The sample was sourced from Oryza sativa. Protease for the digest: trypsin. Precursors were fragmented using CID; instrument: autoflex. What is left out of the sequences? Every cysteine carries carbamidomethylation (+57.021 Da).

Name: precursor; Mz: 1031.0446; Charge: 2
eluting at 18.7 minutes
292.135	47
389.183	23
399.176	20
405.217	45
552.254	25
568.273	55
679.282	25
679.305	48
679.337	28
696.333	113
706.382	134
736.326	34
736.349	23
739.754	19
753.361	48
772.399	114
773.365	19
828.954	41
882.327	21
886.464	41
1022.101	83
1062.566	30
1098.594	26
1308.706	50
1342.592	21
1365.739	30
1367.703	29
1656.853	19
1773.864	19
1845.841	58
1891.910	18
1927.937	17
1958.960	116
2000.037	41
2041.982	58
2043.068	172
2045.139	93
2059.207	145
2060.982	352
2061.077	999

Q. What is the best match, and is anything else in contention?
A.
#1 QYLYQGPIVLNPWDQVK - firm, 99%

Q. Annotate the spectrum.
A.
292.135,b2+
405.217,b3+
568.273,b4+
679.305,b5-NH3+
696.333,b5+
736.326,b6-NH3+
753.361,b6+
772.399,y6+
828.954,y14++
1062.566,b9+
1098.594,y9+
1308.706,y11+
1365.739,y12+
1656.853,y14+
2061.077,p+

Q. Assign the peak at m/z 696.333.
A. The peak at m/z 696.333 comes from b5+, that is, the first 5 residues (QYLYQ), charge 1+.

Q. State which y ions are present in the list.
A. y6, y9, y11, y12 and y14.